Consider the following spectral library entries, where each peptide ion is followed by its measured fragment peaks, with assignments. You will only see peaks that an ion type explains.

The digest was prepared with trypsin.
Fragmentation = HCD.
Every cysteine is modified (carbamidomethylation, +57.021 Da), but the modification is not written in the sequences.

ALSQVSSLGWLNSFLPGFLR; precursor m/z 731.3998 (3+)
589.345 | 999 (y5),
702.429 | 260 (y6),
1050.572 | 225 (y9),
159.091 | 213 (imm(W)),
849.497 | 192 (y7),
157.133 | 168 (a2),
175.119 | 161 (y1),
936.531 | 154 (y8),
216.097 | 140 (internal SQ),
295.176 | 138 (y5 2+),
302.149 | 135 (internal PGF),
185.128 | 127 (b2),
572.318 | 123 (y5-NH3),
492.291 | 113 (y4),
244.109 | 105 (internal GW),
228.133 | 89 (internal QV),
1033.551 | 88 (y9-NH3),
297.155 | 80 (internal SQV-H2O),
315.167 | 77 (internal SQV),
349.150 | 69 (internal NSF),
200.139 | 65 (internal QV-CO),
155.081 | 63 (internal PG),
1032.567 | 56 (y9-H2O),
1163.654 | 54 (y10),
843.459 | 54 (b9),
415.234 | 53 (internal FLPG),
271.176 | 52 (y2-NH3),
183.113 | 51 (internal LS-H2O),
254.148 | 49 (b3-H2O),
201.123 | 49 (internal LS),
499.285 | 46 (b5),
357.190 | 46 (internal LGW),
288.203 | 45 (y2),
207.113 | 44 (internal SF-CO),
202.082 | 42 (internal NS),
825.450 | 37 (b9-H2O),
235.107 | 37 (internal SF),
1146.626 | 36 (y10-NH3),
158.092 | 36 (y1-NH3)
Chance of being right: 99%